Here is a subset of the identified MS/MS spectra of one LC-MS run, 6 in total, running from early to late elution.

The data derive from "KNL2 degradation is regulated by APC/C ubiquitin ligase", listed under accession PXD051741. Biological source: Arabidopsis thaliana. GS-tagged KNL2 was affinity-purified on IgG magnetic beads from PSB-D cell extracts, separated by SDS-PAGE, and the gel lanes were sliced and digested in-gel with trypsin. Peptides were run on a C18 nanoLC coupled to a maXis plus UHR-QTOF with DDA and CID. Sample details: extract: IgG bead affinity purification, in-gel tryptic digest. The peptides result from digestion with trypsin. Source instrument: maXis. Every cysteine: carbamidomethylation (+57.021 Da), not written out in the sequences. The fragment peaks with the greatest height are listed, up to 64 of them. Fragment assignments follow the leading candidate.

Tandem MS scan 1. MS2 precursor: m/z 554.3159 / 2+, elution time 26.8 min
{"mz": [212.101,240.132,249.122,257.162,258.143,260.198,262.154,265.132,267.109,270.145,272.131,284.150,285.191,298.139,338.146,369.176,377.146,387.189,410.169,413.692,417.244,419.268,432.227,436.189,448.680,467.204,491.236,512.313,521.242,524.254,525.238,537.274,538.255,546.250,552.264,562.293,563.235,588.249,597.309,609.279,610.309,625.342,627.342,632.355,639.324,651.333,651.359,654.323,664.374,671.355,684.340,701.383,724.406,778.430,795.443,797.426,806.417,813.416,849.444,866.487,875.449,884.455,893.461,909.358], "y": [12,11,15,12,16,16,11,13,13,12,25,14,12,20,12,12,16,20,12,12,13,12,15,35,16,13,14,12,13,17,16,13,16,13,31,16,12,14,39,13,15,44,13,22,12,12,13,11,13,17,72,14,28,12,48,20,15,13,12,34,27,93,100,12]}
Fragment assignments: y3 417.244, y5 625.342, y6 724.406, y7 795.443, y8 866.487, y4-NH3 537.274, y8-NH3 849.444
Match: AGLAAVAHEIR, firm, 99%
Precursor mass error: -2.2 ppm | Matched intensity: 15% | Cleavages seen: 5 of 10 | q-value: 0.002

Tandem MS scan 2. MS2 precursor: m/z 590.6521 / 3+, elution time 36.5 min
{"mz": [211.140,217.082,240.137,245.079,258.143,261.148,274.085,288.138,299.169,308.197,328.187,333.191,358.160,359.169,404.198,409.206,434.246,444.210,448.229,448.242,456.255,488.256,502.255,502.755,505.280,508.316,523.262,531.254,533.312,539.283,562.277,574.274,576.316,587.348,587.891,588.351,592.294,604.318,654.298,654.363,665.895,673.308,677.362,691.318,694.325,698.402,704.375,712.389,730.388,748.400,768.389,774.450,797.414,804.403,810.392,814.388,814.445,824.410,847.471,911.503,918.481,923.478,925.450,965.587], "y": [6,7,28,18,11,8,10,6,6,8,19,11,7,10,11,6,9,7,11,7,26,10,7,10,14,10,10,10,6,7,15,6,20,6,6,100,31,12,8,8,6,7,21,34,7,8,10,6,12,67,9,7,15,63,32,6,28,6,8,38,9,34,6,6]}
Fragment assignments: y4 434.246, y5 505.280, y6 576.316, y7 677.362, y8 748.400, y9 847.471, b3 288.138, b8 810.392, b9 923.478, y5-NH3 488.256, y8-H2O 730.388, internal-AAGV 299.169
Match: GVMITHGNLVATAAGVMK, good, 90%
Precursor mass error: +0.9 ppm | Matched intensity: 25% | Cleavages seen: 8 of 17 | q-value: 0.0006

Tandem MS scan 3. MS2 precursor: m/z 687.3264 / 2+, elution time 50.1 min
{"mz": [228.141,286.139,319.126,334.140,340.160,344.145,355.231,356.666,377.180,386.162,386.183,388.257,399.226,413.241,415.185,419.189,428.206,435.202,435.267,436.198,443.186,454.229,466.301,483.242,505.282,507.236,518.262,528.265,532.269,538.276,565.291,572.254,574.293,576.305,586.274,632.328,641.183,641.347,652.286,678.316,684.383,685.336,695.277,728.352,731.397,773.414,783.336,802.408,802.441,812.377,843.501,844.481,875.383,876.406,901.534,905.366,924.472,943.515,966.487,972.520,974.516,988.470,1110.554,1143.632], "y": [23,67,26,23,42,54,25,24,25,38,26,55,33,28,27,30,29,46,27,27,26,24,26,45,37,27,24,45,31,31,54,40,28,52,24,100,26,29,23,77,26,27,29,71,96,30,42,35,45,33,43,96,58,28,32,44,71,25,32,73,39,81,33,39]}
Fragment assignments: y4 565.291, y5 728.352, y6 875.383, y7 988.470, b3 386.183, y7-CH4SO 924.472, y8-CH4SO 1110.554, precursor-H2O^2 678.316
Match: QAWLM(+15.99)YFWGR, good, 90%
Precursor mass error: -0.3 ppm | Matched intensity: 18% | Cleavages seen: 4 of 9 | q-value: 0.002

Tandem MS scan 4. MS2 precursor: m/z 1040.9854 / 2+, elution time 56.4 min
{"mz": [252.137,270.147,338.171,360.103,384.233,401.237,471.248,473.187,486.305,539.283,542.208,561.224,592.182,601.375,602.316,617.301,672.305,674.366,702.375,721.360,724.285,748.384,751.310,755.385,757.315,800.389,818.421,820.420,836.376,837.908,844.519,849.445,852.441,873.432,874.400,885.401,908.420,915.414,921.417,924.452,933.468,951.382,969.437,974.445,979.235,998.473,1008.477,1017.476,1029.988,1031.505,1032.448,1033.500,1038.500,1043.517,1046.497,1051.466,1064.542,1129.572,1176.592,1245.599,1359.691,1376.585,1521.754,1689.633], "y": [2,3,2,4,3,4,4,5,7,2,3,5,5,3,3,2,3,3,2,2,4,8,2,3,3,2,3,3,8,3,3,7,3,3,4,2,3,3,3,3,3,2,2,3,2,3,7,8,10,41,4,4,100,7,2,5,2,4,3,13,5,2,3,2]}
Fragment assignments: y6 748.384, y9 1031.505, y11 1245.599, y13 1521.754, b3 360.103, b4 473.187, b7 836.376, b8 951.382, y15-H2O^2 852.441, b5-H2O 542.208, b9-H2O 1032.448
Match: DDEISYIDVPADPLEFDK, good, 90%
Precursor mass error: +1.8 ppm | Matched intensity: 25% | Cleavages seen: 7 of 17 | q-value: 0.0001

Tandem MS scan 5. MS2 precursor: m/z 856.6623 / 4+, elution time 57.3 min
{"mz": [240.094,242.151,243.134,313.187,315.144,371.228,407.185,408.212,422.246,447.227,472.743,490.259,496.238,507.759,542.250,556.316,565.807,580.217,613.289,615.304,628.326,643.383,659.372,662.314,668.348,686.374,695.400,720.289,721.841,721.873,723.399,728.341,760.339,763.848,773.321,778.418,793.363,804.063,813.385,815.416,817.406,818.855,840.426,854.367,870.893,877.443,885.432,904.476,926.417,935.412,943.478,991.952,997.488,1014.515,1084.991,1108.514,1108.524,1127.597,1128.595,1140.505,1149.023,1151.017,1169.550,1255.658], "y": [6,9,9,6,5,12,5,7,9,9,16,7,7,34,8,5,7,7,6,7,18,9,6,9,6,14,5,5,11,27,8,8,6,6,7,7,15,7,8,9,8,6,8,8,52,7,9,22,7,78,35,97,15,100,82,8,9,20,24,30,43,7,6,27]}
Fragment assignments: y3 422.246, y6 813.385, y15^2 870.893, y16^2 935.412, y17^2 991.952, y18^2 1084.991, y19^2 1149.023, b3 371.228, b6 686.374, b7 815.416, b7^2 408.212, b8 943.478, b9 1014.515, b9^2 507.759, b10 1127.597, b11 1255.658, b11^2 628.326, y16-H2O^2 926.417, y19-NH3^2 1140.505, b9-NH3 997.488, internal-IQ 242.151, internal-IE 243.134, internal-QAI 313.187, internal-QW 315.144, b10 13C 1128.595
Match: KIEDSIEQAIQWLEGNQLAEADEFEDKM(+15.99)K, good, 90%
Precursor mass error: +0.4 ppm | Matched intensity: 70% | Cleavages seen: 12 of 28 | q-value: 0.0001

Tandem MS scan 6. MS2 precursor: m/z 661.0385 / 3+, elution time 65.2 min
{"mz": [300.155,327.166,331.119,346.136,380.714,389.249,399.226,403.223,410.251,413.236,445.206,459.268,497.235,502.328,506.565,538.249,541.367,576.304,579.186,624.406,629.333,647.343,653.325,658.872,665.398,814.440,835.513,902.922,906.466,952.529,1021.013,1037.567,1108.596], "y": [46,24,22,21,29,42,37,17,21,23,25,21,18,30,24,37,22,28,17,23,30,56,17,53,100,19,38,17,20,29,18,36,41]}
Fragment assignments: y3 389.249, y4 502.328, y5 665.398, y7 835.513, y9 1037.567, y10 1108.596, b3 300.155, b4 399.226, b6 647.343, y12-H2O^2 658.872, b6-H2O 629.333
Match: ALDVFTLLASDGIYITLR, firm, 99%
Precursor mass error: +0.2 ppm | Matched intensity: 51% | Cleavages seen: 9 of 17 | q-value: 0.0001